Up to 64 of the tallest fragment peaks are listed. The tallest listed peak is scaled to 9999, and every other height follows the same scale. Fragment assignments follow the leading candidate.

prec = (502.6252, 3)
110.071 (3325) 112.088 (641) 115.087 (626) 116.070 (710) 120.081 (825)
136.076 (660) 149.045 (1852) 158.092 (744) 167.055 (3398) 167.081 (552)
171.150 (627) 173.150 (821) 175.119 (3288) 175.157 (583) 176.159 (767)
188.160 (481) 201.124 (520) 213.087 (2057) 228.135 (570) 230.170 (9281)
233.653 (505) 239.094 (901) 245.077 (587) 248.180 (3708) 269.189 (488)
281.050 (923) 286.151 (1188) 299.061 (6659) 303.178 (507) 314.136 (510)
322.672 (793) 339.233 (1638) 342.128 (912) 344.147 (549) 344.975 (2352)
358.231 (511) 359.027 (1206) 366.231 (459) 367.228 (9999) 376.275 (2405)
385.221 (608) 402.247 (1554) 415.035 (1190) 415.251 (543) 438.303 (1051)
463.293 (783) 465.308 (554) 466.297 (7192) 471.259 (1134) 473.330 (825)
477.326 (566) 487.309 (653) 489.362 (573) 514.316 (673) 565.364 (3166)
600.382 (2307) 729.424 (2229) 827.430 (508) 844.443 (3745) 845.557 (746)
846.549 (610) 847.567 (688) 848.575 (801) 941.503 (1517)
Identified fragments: none made
Likeliest peptide: unassigned
Precursor neutral mass: 1504.854 Da

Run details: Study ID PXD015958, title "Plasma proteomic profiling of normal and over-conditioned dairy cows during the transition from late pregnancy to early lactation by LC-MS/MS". In terms of species, the sample is from Bos taurus. Sample conditions: strain: Holstein; material: blood plasma. Enzyme used for proteolysis: trypsin. The peptides were measured on Q Exactive Plus.